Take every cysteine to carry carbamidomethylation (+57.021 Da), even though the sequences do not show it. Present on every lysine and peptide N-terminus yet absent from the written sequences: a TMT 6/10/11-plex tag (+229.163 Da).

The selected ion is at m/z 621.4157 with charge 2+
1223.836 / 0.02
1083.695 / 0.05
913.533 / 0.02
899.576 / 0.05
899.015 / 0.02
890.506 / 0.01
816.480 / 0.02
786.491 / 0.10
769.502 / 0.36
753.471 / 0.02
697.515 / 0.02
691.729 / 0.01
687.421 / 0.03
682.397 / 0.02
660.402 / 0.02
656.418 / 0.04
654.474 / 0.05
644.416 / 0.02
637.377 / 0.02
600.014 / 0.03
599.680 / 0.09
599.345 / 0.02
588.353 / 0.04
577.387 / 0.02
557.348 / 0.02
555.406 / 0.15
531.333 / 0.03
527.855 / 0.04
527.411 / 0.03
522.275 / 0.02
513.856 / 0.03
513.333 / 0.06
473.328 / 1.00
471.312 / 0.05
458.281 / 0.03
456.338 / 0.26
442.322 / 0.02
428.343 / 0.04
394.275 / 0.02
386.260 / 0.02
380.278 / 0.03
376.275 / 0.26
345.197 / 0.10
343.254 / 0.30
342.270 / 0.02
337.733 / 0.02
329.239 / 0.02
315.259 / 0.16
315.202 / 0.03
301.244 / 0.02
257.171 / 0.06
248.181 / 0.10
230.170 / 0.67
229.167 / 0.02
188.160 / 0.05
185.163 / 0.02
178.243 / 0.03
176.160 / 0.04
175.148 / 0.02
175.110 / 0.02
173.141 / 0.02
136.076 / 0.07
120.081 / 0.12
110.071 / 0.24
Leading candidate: LLVVDPK
Confidence in the match: 0.99
Could also be: -
Mods: only the fixed ones
Elemental formula: C53[13C]8H106N10[15N]2O14
Bonds covered: 6 of 6
Observed mass: 1240.817 Da
Residues the ladder does not order: none
Interpreted peaks:
y2 473.328
intact tag 230.170
b5 769.502
b1 343.254
y1 376.275
b2 456.338
a1 315.259
b3 555.406
y5 786.491
y6 899.576
b4 654.474
y3 588.353
a2 428.343
y4 687.421
a3 527.411

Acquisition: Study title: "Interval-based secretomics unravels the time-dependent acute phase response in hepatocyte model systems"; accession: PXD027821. The sample was prepared from Homo sapiens. Experimental condition: material: secretome (cell culture supernatant). The proteins had been digested by trypsin. Measured on Q Exactive.